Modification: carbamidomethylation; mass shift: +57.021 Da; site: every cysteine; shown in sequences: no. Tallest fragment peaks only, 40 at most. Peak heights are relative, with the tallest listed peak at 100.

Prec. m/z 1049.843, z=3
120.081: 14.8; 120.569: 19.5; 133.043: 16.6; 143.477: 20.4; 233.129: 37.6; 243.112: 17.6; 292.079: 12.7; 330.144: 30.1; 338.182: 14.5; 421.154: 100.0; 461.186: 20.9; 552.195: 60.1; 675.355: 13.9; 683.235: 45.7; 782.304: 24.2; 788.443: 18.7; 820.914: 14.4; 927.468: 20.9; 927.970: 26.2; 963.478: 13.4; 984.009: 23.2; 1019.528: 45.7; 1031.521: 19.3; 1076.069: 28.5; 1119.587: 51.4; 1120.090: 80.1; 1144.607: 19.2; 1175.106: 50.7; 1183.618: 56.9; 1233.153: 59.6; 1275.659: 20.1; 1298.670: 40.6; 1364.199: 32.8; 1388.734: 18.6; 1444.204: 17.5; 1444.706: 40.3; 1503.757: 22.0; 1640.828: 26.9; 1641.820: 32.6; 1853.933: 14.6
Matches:
* (+42.01)-AFCMMVQSLAINVHDLMLQDITHVYR [fairly high]
Molecular formula: C138H219N37O39S4
Calculated monoisotopic mass: 3146.5174 Da
Explained intensity: 92%
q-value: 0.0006
Protein: Condensin complex subunit 1 (dpy-28, Q9U2M1)
Explained peaks:
338.182	y2 +YR
675.355	y5 +THV
788.443	y6 +I
1031.521	y8 +QD
1144.607	y9 +L
1275.659	y10 +M
1388.734	y11 +L
1503.757	y12 +D
1640.828	y13 +H
820.914	y13^2
1853.933	y15 +NV
927.468	y15^2
984.009	y16^2 +I
1019.528	y17^2 +A
1076.069	y18^2 +L
1119.587	y19^2 +S
1183.618	y20^2 +Q
1233.153	y21^2 +V
1298.670	y22^2 +M
1364.199	y23^2 +M
1444.204	y24^2 +C
421.154	b3 +(+42.01)-AFC
552.195	b4 +M
683.235	b5 +M
782.304	b6 +V
1175.106	y20-NH3^2
243.112	b2-H2O
233.129	a2
292.079	internal CM
120.081	imm. F
133.043	imm. C(cam)
927.970	y15^2 13C
1120.090	y19^2 13C
1444.706	y24^2 13C
1641.820	y13 13C

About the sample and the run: Sample source (organism): Caenorhabditis elegans. The sample: treatment: BS3 cross-linking; dose: 0.5 mM BS3; extract: in-gel trypsin digest of cross-linked bands. Digestion enzyme: trypsin. The experiment used Orbitrap Ascend as its mass spectrometer.